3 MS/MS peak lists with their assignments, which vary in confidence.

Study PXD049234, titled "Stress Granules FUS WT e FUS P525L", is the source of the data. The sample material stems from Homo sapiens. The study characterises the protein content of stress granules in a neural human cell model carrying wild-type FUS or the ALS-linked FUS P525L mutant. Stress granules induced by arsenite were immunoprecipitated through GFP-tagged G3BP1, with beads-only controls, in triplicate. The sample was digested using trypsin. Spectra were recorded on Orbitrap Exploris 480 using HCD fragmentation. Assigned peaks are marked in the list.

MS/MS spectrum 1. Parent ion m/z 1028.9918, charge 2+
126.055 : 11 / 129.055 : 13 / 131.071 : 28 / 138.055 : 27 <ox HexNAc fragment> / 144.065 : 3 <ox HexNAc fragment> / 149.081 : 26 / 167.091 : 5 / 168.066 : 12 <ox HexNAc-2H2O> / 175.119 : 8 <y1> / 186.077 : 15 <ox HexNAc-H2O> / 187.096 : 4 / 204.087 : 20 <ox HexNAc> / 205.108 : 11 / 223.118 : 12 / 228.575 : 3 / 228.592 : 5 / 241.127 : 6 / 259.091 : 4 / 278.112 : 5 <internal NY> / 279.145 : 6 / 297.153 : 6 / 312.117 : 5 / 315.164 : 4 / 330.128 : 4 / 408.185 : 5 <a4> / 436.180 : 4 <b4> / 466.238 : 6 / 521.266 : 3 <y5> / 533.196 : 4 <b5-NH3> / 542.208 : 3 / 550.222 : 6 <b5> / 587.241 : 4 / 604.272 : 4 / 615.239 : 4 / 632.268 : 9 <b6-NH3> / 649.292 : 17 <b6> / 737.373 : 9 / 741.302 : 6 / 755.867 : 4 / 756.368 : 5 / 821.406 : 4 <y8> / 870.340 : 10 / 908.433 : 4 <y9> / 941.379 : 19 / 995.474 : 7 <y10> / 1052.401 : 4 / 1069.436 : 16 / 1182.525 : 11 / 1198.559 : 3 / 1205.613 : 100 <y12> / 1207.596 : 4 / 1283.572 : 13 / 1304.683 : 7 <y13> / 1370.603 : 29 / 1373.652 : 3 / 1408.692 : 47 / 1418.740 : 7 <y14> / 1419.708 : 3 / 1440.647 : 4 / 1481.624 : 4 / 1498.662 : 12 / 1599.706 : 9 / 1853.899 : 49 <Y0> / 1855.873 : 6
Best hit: ASNYNVPLSSTAQSTSAR and O-linked sugar of composition HexNAc1 (+203.079 Da), position not fixed by the fragments (90%)

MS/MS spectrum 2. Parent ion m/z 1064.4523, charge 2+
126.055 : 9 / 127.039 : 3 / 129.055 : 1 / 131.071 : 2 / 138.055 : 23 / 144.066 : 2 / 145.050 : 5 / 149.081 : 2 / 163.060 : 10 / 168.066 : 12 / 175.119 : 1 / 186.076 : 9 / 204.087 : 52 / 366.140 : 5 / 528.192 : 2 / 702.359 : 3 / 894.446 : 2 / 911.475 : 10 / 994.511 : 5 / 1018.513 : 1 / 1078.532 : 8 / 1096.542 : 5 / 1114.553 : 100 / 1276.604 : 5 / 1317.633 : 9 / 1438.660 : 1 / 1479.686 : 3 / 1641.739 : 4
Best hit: not identified

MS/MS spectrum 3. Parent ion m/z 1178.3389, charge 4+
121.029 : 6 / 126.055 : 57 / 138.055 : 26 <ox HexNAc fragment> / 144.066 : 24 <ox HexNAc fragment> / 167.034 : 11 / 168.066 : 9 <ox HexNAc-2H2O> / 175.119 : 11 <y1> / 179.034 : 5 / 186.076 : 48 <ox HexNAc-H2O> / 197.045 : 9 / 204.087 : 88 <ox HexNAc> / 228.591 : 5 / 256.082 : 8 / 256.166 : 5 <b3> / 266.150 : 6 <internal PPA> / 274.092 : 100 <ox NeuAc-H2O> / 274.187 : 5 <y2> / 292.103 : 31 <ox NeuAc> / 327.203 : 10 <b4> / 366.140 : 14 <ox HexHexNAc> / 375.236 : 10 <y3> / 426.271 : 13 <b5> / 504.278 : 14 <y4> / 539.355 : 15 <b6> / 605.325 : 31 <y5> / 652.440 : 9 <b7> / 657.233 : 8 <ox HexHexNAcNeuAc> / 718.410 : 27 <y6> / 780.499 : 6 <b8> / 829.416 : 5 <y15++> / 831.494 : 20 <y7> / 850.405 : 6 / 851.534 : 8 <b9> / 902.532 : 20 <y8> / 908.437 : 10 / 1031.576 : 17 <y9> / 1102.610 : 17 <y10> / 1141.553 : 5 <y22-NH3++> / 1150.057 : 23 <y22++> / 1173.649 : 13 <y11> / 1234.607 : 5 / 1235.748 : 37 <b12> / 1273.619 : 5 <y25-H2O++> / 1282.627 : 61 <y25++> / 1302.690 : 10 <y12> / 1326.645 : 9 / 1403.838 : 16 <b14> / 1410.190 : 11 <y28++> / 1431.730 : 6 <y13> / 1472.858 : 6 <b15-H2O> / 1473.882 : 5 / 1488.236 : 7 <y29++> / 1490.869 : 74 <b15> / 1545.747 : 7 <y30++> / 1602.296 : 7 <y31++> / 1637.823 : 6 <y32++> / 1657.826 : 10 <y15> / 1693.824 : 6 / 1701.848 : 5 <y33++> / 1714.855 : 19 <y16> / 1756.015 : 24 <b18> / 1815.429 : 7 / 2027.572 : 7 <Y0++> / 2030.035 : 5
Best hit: ALAAVLLQALDRPASPPAPSGSQQGPEEEAAEALLTETVR, carrying O-linked sugar of composition HexNAc1Hex1NeuAc1 (+656.228 Da) at an undetermined site (90%)